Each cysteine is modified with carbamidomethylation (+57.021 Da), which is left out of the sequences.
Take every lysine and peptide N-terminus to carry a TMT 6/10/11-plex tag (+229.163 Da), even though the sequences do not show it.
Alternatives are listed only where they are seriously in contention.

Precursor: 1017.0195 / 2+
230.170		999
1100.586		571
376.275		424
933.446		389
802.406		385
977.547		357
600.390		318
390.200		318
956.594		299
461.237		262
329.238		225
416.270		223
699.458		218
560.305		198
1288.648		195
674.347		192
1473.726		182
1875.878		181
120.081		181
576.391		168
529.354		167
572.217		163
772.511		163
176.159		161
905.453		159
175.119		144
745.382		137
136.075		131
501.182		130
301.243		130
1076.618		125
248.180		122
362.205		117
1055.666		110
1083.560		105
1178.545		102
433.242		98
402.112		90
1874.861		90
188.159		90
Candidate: CAVNAGMPPPFITWSR (prob. 99%)
PTMs: only the fixed ones; Molecular formula: C89[13C]4H142N23[15N]O23S2; Intensity explained: 53%; Bond coverage: 8 of 15; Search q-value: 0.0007; Species: Nematostella vectensis
Annotation:
230.170		999 = whole tag
1100.586		571 = y9
376.275		424 = ?
933.446		389 = b7
802.406		385 = b6
977.547		357 = ?
600.390		318 = ?
390.200		318 = b1
956.594		299 = ?
461.237		262 = b2
329.238		225 = ?
416.270		223 = ?
699.458		218 = ?
560.305		198 = b3
1288.648		195 = y11
674.347		192 = b4
1473.726		182 = y13
1875.878		181 = ?
120.081		181 = imm(F)
576.391		168 = ?
529.354		167 = ?
572.217		163 = ?
772.511		163 = ?
176.159		161 = ?
905.453		159 = a7
175.119		144 = y1
745.382		137 = b5
136.075		131 = ?
501.182		130 = ?
301.243		130 = ?
1076.618		125 = ?
248.180		122 = ?
362.205		117 = a1
1055.666		110 = ?
1083.560		105 = y9-NH3
1178.545		102 = ?
433.242		98 = a2
402.112		90 = ?
1874.861		90 = ?
188.159		90 = ?

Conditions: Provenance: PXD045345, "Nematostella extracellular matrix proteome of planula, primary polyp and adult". This sample is of Nematostella vectensis origin. Recorded for this sample: material: decellularized mesoglea (extracellular matrix). The digest was prepared with trypsin. Acquisition was done on Q Exactive.